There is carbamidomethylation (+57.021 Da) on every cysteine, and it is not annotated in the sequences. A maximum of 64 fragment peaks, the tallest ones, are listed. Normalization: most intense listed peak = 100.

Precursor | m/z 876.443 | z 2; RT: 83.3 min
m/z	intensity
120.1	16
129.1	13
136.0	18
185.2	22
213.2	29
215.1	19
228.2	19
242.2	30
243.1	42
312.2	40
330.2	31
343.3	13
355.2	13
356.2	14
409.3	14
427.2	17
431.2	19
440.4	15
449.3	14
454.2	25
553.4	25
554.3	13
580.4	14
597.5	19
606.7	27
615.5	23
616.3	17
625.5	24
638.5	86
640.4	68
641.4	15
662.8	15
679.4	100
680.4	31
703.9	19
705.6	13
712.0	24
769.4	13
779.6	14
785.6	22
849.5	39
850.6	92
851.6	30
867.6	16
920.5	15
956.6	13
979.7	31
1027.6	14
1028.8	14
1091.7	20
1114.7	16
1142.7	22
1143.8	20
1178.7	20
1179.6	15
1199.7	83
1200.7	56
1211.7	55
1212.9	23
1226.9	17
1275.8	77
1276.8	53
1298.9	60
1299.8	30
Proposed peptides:
  LESFPSGNAGIPM[Oxidation]IFR, probability 0.99
Chemical formula: C79H122N20O23S | Monoisotopic mass: 1750.8712 Da | Intensity explained: 36% | Species: Toxoplasma gondii
Identified fragments: 679.4 is y5, 638.5 is y12++, 1275.8 is y12, 1276.8 is y12 isotope, 243.1 is b2, 312.2 is b3-H2O, 849.5 is y7, 680.4 is y5 isotope, 330.2 is b3, 712.0 is y13++, 1091.7 is y10, 1178.7 is y11, 215.1 is a2, 867.6 is precursor-H2O++, 120.1 is imm F, 920.5 is y8, 1179.6 is y11 isotope, 449.3 is a4

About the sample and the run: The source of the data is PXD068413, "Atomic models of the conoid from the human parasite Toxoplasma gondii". The specimen is from Toxoplasma gondii. Protease used: trypsin. The peptides were measured on Orbitrap Eclipse. MS2 resolution: low (0.5 m/z tolerance).